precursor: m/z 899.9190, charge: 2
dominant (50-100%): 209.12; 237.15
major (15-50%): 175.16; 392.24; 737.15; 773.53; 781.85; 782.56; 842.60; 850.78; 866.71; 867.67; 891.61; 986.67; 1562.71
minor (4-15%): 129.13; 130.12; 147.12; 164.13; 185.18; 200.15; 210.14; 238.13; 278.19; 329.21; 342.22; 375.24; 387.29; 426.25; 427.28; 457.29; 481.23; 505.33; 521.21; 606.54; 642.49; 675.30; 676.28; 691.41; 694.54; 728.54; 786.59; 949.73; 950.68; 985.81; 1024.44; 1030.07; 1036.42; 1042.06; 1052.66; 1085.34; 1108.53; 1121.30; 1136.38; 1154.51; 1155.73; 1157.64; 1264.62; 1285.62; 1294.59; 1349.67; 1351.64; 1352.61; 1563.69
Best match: HVPNSNNNSSGWLNMK
How sure: near certain, 99%
Chemical formula: C75H115N25O25S
Mass error: +1.0 ppm
Explained intensity: 39%
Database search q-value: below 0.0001
Protein match: Pleckstrin homology domain-containing family G member 3 (Plekhg3, Q4VAC9)
Location: 57-72
Taxon: Mus musculus
Observed mass: 1797.823 Da
Annotation: 147.12 = y1 | 278.19 = y2 | 392.24 = y3 | 505.33 = y4 | 691.41 = y5 | 1036.42 = y9 | 1264.62 = y11 | 1351.64 = y12 | 1562.71 = y14 | 781.85 = y14++ | 237.15 = b2 | 1108.53 = b11 | 1294.59 = b12 | 129.13 = y1-H2O | 375.24 = y3-NH3 | 209.12 = a2 | 1352.61 = y12 M+1 | 1563.69 = y14 M+1

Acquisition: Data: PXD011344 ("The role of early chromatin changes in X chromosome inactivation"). Origin (species): Mus musculus. Proteins were proteolysed with trypsin. Precursors were fragmented using HCD; instrument: Orbitrap Fusion. Fragment tolerance: 0.5 m/z.